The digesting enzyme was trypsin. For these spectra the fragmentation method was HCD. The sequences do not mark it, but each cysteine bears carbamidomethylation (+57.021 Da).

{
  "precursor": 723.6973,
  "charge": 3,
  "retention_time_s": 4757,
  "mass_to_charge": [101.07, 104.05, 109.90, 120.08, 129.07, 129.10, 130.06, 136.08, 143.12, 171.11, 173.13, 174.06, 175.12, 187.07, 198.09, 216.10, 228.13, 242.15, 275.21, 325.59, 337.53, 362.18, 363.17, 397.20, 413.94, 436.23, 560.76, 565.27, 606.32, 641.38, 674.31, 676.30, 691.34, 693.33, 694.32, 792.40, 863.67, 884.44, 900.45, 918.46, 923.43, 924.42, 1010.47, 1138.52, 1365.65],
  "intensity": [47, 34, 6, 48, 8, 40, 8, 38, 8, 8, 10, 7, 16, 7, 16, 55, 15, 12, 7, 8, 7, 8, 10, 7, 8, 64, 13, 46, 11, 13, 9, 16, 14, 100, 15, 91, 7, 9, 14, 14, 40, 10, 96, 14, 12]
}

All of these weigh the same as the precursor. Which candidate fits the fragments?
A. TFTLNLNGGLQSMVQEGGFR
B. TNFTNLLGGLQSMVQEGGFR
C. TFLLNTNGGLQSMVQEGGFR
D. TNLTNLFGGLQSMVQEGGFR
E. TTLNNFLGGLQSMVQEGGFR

Result: B, TNFTNLLGGLQSMVQEGGFR.

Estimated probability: 99%
Labelled peaks: y1 at 175.12, y4 at 436.23, y5 at 565.27, y6 at 693.33, y7 at 792.40, y8 at 923.43, y9 at 1010.47, y10 at 1138.52, y13 at 1365.65, b2 at 216.10, b3 at 363.17, b6 at 691.34, b9 at 918.46, y3-NH3 at 362.18, y6-NH3 at 676.30, y10-H2O²⁺ at 560.76, b2-H2O at 198.09, b6-NH3 at 674.31, b9-H2O at 900.45, LG-CO internal at 143.12, LG internal at 171.11, EG internal at 187.07, NL internal at 228.13, LQ internal at 242.15, imm Q at 101.07, imm M at 104.05, imm F at 120.08